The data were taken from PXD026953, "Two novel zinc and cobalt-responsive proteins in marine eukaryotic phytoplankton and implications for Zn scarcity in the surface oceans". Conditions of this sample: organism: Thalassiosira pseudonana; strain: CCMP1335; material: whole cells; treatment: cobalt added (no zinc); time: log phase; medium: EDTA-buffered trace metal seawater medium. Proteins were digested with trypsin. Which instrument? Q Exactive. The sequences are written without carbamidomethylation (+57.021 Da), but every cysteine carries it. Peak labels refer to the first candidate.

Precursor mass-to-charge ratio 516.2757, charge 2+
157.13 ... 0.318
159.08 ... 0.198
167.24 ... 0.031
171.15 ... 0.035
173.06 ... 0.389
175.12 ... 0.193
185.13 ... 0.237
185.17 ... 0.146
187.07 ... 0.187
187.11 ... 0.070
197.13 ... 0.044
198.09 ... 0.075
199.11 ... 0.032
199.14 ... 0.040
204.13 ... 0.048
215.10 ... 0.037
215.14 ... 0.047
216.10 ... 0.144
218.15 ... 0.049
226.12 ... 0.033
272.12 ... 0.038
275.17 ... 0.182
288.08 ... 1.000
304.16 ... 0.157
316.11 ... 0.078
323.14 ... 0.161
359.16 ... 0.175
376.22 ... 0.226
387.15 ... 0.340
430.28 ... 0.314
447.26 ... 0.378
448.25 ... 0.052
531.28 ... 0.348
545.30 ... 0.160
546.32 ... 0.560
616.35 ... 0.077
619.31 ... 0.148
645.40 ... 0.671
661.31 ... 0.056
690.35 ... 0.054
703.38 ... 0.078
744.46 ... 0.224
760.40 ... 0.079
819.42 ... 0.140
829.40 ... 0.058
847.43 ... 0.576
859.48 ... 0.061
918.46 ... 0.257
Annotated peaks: 175.12 = y1+ | 430.28 = y4+ | 545.30 = y5+ | 616.35 = y6+ | 703.38 = y7+ | 760.40 = y8+ | 847.43 = y9+ | 918.46 = y10+ | 185.13 = b2+ | 157.13 = a2+ | 198.09 = ASG-H2O internal | 216.10 = ASG internal | 272.12 = DGV internal
Assignment: LASGSADGVVR [99%]
PTMs: none | Elemental formula: C42H74N14O16 | Theoretical neutral mass: 1030.5407 Da | Explained intensity: 28% | From protein: WD40 repeat-like protein (THAPSDRAFT_15822, B8LD23) | Residues: 107-117 | Precursor neutral mass: 1030.537 Da